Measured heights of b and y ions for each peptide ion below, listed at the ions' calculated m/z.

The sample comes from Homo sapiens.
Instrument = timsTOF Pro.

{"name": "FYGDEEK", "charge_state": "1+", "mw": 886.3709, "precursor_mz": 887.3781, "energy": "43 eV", "peaks": {"311.14": [100, "b2"], "405.20": [61, "y3"], "520.22": [79, "y4"], "577.25": [63, "y5"], "612.23": [47, "b5"]}}

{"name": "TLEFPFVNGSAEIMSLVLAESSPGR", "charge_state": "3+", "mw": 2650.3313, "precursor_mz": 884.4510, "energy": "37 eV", "peaks": {"344.18": [100, "b3"], "491.25": [64, "b4"], "632.30": [58, "y6"], "703.34": [28, "y7"], "816.42": [15, "y8"], "834.44": [94, "b7"], "948.48": [30, "b8"]}}

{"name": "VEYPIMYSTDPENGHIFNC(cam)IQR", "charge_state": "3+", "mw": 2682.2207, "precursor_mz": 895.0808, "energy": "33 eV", "peaks": {"229.12": [65, "b2"], "303.18": [18, "y2"], "392.18": [42, "b3"], "489.23": [78, "b4"], "544.28": [63, "y8^2"], "602.32": [61, "b5"], "690.34": [22, "y5"], "733.36": [100, "b6"], "742.86": [44, "y12^2"], "800.37": [42, "y13^2"], "837.40": [33, "y6"], "850.89": [52, "y14^2"], "867.38": [57, "b15^2"], "894.41": [85, "y15^2"], "896.42": [57, "b7"], "950.49": [30, "y7"], "975.94": [37, "y16^2"], "983.45": [63, "b8"], "1041.46": [55, "y17^2"], "1084.50": [56, "b9"], "1098.00": [27, "y18^2"], "1144.57": [78, "y9"], "1146.53": [70, "y19^2"], "1228.06": [73, "y20^2"], "1296.58": [42, "b11"]}}

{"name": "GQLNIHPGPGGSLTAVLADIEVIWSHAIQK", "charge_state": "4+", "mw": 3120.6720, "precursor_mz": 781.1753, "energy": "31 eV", "peaks": {"388.26": [63, "y3"], "413.21": [87, "b4"], "459.29": [100, "y4"], "526.30": [44, "b5"], "596.35": [52, "y5"], "614.83": [74, "b13^2"], "663.36": [70, "b6"], "665.35": [90, "b14^2"], "683.38": [89, "y6"], "700.87": [38, "b15^2"], "750.40": [84, "b16^2"], "755.41": [73, "y13^2"], "806.94": [80, "b17^2"], "811.95": [56, "y14^2"], "861.48": [84, "y15^2"], "869.46": [50, "y7"], "897.00": [48, "y16^2"], "899.98": [69, "b19^2"], "914.48": [74, "b9"], "947.53": [91, "y17^2"], "1028.53": [76, "b11"], "1081.62": [65, "y9"], "1104.60": [85, "y21^2"], "1210.66": [32, "y10"], "1228.64": [75, "b13"], "1329.69": [56, "b14"]}}